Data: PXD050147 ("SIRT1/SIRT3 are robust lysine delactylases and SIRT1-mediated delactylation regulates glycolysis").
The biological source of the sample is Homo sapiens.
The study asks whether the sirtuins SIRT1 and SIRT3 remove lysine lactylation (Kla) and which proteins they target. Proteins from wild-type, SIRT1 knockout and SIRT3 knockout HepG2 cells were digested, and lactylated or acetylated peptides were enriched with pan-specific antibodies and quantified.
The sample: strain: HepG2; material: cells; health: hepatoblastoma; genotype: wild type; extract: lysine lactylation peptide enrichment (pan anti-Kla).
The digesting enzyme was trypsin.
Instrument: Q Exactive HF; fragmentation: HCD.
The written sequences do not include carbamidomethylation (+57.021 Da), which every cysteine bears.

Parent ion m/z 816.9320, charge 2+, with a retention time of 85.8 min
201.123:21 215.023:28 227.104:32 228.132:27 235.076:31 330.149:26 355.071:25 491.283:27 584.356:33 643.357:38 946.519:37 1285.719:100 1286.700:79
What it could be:
- ISM[Oxidation]PEIDLNLK[Lactyl]GSK	outside chance, 35%
Neutral mass: 1631.849 Da
Fragment annotation: {"201.123": "b2", "227.104": "PE internal", "228.132": "LN internal", "235.076": "SM[Oxidation] internal", "330.149": "b3-H2O", "491.283": "y4", "643.357": "y11++", "946.519": "y8", "1285.719": "y11"}